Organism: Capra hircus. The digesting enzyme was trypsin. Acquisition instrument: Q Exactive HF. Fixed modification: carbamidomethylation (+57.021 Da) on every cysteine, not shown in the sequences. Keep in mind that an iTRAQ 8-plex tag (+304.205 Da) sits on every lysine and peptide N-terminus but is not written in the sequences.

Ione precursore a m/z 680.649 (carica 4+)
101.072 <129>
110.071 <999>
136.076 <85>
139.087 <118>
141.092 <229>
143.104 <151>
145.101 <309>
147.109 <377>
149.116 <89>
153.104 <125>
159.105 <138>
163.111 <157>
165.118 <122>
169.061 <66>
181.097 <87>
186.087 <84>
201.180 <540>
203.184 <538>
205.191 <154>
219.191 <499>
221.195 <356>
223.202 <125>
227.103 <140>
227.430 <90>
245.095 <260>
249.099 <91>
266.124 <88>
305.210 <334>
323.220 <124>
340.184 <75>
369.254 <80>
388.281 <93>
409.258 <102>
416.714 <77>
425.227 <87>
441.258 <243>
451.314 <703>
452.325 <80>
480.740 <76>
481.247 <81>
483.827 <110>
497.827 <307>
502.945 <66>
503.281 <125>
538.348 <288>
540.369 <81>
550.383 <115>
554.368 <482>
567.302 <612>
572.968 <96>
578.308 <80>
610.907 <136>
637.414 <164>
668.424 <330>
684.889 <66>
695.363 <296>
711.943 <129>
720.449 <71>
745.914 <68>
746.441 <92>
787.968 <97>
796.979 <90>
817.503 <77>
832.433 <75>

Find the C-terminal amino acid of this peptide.
Lysine (K).

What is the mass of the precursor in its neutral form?
Evaluating 4 × (m/z − 1.00728) gives 2718.567 Da.

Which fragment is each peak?
451.314 y1 +K; 538.348 y2 +S; 637.414 y3 +V; 441.258 y5++ +PM[Oxidation]; 369.254 b1++ +K; 497.827 b4++ +GSL; 554.368 b5++ +L; 610.907 b6++ +I; 668.424 b7++ +D; 711.943 b8++ +S; 720.449 y4-CH4SO; 817.503 y5-CH4SO; 409.258 y5-CH4SO++; 746.441 b9-H2O++; 796.979 b10-H2O++; 305.210 tag ion

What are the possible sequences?
KGSLLIDSSTIDPM[Oxidation]VSK
Confidence in the match: high, 99%

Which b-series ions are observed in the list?
b1, b4, b5, b6, b7 and b8.